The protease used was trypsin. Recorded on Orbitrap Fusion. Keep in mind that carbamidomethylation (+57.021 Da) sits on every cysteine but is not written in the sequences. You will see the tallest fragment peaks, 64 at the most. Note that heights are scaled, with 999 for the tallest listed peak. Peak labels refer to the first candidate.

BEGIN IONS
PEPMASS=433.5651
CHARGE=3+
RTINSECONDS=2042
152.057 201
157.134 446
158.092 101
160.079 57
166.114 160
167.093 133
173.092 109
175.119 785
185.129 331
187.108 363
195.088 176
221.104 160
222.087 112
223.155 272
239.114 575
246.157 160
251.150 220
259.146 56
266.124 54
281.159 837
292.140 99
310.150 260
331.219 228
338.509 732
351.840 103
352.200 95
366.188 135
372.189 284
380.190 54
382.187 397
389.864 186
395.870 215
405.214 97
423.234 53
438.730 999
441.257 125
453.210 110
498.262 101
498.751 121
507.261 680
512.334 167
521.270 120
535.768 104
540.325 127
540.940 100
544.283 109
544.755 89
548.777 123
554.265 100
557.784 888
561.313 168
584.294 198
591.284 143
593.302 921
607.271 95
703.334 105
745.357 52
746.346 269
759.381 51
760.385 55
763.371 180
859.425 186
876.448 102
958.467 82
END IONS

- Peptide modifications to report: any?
  No, nothing to report.

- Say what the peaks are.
  a2 = 157.134 | y1-NH3 = 158.092 | y2²⁺ = 166.114 | internal AT = 173.092 | y1 = 175.119 | b2 = 185.129 | internal TH-H2O = 221.104 | internal HI-CO = 223.155 | internal TH = 239.114 | internal HI = 251.150 | y4²⁺ = 281.159 | internal ATH-H2O = 292.140 | internal ATH = 310.150 | y2 = 331.219 | y8³⁺ = 338.509 | internal THI = 352.200 | y9³⁺ = 372.189 | y6²⁺ = 382.187 | y10³⁺ = 395.870 | b4 = 423.234 | y7²⁺ = 438.730 | internal HISD = 453.210 | y8-NH3²⁺ = 498.751 | y8²⁺ = 507.261 | y4-NH3 = 544.283 | y9-H2O²⁺ = 548.777 | y9²⁺ = 557.784 | y4 = 561.313 | y10-H2O²⁺ = 584.294 | y10²⁺ = 593.302 | y6-H2O = 745.357 | y6-NH3 = 746.346 | y6 = 763.371 | y7-NH3 = 859.425 | y7 = 876.448

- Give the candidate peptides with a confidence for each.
    IATHISDTERR	0.99